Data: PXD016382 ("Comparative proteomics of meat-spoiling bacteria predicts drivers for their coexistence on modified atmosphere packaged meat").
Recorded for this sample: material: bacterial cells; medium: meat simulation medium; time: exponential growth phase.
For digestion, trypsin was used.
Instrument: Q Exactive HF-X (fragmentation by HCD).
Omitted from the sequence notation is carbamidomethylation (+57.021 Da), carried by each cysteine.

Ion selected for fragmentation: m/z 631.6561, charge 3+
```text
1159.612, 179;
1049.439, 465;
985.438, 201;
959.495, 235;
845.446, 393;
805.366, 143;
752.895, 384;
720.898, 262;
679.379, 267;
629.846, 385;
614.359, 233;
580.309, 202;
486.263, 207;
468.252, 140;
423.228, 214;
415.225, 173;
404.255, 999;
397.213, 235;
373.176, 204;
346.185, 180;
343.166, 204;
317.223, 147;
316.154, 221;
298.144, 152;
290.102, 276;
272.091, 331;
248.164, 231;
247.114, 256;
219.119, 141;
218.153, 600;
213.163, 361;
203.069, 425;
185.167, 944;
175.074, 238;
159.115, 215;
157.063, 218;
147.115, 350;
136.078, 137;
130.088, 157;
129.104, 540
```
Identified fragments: y1 +K (147.115), y2 +T (248.164), y7 (845.446), y7 2+ (423.228), y8 +N (959.495), y10 +TV (1159.612), y10 2+ (580.309), y11 2+ +V (629.846), y12 2+ +V (679.379), y13 2+ +M(ox) (752.895), b2 +SD (203.069), b3 +S (290.102), y1-H2O (129.104), y1-NH3 (130.088), y13-CH4SO 2+ (720.898), b3-H2O (272.091), a2 (175.074), internal-VM(ox)V (346.185)
Shortlist:
  SDSVM(ox)VVTVNPEKNETK - 99%
Modifications: oxidation on M5; Monoisotopic mass: 1891.9197 Da; Share of listed intensity explained: 44%; Cleavages seen: 10 of 16; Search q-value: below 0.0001; Protein: Polyisoprenyl-teichoic acid--peptidoglycan teichoic acid transferase TagU (tagU, A0AAW8R9A5); Protein positions: 82-98; Organism: Carnobacterium divergens; Neutral mass: 1891.946 Da